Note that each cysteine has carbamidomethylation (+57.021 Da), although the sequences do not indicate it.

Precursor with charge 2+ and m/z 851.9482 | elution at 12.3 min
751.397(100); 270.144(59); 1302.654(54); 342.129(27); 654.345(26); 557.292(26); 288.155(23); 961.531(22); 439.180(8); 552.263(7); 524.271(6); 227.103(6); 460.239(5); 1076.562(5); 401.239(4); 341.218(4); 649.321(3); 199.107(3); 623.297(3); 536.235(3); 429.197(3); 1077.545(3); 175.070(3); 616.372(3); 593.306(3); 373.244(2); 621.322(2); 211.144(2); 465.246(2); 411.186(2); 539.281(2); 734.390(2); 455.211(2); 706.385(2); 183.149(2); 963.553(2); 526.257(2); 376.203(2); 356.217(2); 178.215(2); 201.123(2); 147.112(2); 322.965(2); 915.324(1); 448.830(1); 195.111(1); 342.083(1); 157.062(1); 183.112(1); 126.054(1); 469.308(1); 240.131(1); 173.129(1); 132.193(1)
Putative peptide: SSLLPEDPLPPPPSEK 99%
Calculated mass: 1701.8825 Da | Precursor error: -0.4 ppm | Backbone bonds with an ion: 10 of 15 | Neutral mass: 1701.882 Da | Residues whose order the peaks leave open: P5-E6, P8-L9, P13-E15
Ions assigned:
751.397(100) y7; 270.144(59) b3-H2O; 1302.654(54) y12; 342.129(27) internal-PED; 654.345(26) y6; 557.292(26) y5; 288.155(23) b3; 961.531(22) y9; 439.180(8) internal-PEDP; 552.263(7) internal-PEDPL; 524.271(6) none; 227.103(6) internal-PE; 460.239(5) y4; 1076.562(5) y10; 401.239(4) b4; 341.218(4) none; 649.321(3) internal-PEDPLP; 199.107(3) internal-PE-CO; 623.297(3) none; 536.235(3) none; 429.197(3) none; 1077.545(3) none; 175.070(3) b2; 616.372(3) none; 593.306(3) none; 373.244(2) a4; 621.322(2) none; 211.144(2) internal-LP; 465.246(2) none; 411.186(2) internal-PPSE; 539.281(2) y5-H2O; 734.390(2) none; 455.211(2) internal-LPED; 706.385(2) none; 183.149(2) internal-LP-CO; 963.553(2) none; 526.257(2) none; 376.203(2) none; 356.217(2) none; 178.215(2) none; 201.123(2) internal-SL; 147.112(2) y1; 322.965(2) none; 915.324(1) none; 448.830(1) none; 195.111(1) internal-PP; 342.083(1) none; 157.062(1) b2-H2O; 183.112(1) internal-SL-H2O; 126.054(1) none; 469.308(1) none; 240.131(1) none; 173.129(1) internal-SL-CO; 132.193(1) none

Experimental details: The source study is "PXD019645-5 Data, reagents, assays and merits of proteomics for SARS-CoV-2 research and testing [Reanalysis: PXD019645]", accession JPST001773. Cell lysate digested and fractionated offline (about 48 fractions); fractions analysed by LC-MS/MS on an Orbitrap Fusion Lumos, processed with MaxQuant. Proteins were proteolysed with trypsin. MS/MS acquired on Orbitrap Fusion Lumos.